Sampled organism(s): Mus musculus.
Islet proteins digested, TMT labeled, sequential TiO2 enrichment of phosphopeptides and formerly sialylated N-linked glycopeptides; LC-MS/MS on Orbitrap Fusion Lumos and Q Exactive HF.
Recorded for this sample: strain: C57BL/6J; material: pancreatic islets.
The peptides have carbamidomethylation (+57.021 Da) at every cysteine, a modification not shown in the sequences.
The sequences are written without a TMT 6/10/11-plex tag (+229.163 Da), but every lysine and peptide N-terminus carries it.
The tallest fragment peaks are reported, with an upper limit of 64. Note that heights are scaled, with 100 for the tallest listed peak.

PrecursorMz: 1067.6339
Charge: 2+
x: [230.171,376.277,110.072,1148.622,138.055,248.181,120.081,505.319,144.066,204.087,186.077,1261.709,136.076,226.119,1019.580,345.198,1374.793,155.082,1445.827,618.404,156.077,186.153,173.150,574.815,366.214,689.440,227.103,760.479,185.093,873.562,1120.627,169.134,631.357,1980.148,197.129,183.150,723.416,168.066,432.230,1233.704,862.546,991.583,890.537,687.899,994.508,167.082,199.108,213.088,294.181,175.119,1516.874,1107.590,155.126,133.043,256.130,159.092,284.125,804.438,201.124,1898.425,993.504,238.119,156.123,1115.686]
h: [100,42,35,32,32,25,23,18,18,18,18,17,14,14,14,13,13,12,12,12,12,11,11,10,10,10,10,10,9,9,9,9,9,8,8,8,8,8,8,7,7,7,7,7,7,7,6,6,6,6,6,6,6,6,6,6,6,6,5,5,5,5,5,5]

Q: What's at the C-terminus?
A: Lysine, written K.

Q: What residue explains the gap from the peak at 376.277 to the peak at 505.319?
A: Here the gap is 129.042, a match for glutamate (E) with its residue mass of 129.043.

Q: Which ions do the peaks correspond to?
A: 376.277 is y1 +K, 505.319 is y2 +E, 618.404 is y3 +L, 689.440 is y4 +A, 760.479 is y5 +A, 873.562 is y6 +L, 1115.686 is y8 +EI, 345.198 is b1 +N[+0.9840], 432.230 is b2 +S, 890.537 is b4 +TK, 1019.580 is b5 +E, 1148.622 is b6 +E, 574.815 is b6 2+, 1261.709 is b7 +I, 631.357 is b7 2+, 1374.793 is b8 +L, 687.899 is b8 2+, 1445.827 is b9 +A, 723.416 is b9 2+, 1516.874 is b10 +A, 862.546 is a4, 991.583 is a5, 1120.627 is a6, 1233.704 is a7, 230.171 is cleaved tag

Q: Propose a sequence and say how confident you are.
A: {"N[+0.9840]STKEEILAALEK": 0.99}

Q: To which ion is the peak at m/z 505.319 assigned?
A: The annotation at m/z 505.319 is y2, which stands for the last 2 residues (EK), charge 1+.

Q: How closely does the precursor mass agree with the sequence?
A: Error +1.5 ppm vs. calculated m/z 1067.6323.

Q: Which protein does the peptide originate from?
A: Prosaposin (Psap, Q61207), residues 459 to 471.

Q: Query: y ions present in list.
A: y1, y2, y3, y4, y5, y6 and y8.